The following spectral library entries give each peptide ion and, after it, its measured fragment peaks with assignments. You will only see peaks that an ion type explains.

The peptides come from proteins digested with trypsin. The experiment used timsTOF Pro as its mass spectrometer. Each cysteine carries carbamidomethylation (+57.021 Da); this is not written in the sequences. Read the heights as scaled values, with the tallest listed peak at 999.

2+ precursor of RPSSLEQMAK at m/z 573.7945
335.68 132 b6^2
477.24 115 y4
513.30 208 a5
541.30 547 b5
565.28 196 prec-NH3^2
670.34 696 b6
719.36 122 y6
770.41 410 a7
798.40 999 b7
901.45 674 a8
929.44 468 b8
1000.48 474 b9
Confidence in the match: 0.99